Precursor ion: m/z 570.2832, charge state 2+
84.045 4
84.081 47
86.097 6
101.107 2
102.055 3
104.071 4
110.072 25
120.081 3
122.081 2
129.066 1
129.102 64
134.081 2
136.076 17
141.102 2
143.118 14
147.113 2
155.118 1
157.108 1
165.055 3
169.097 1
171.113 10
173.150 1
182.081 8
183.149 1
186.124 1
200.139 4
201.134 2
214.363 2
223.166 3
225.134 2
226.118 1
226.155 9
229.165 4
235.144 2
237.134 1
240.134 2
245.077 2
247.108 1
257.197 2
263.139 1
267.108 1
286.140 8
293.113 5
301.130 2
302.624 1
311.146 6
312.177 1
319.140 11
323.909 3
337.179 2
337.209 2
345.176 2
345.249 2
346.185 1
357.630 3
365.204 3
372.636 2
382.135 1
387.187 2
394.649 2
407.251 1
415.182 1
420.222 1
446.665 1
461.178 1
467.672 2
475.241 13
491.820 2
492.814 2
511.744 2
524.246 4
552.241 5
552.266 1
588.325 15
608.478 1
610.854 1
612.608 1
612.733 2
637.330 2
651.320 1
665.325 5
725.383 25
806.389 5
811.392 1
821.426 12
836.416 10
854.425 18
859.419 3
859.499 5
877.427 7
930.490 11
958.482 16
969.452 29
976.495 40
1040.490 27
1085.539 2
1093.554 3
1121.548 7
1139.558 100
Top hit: VADEHLRHY (confident)
Theoretical neutral mass: 1138.5520 Da
Precursor error: -0.1 ppm
Share of listed intensity explained: 57%
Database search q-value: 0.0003
Organism: Homo sapiens
Neutral mass: 1138.552 Da
Stretches of unproven order: none
Peak assignments: immonium E-H2O (84.05); immonium L/I (86.10); immonium E (102.06); immonium H (110.07); immonium Y (136.08); a2 (143.12); b2 (171.11); y1 (182.08); b3 (286.14); y2-H2O (301.13); y2 (319.14); internal-DEH (382.14); a4 (387.19); internal-HLR (407.25); b4 (415.18); y3 (475.24); y8-H2O²⁺ (511.74); a5 (524.25); b5 (552.24); y4 (588.33); a6 (637.33); b6 (665.33); y5 (725.38); b7 (821.43); y6-H2O (836.42); y6 (854.43); a8 (930.49); b8 (958.48); y7 (969.45); y8 (1040.49); prec (1139.56)

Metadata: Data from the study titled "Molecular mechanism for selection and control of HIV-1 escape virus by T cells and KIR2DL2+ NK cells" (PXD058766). Species listed for the study: Homo sapiens and Human immunodeficiency virus 1. HLA class I-peptide complexes immunoprecipitated with W6/32 from infected cells, acid-eluted, RP-HPLC pre-fractionated into odd/even pools; nanoLC C18 60 min gradient, Q Exactive HF-X DDA, HCD. Digestion protocol: none (no protease).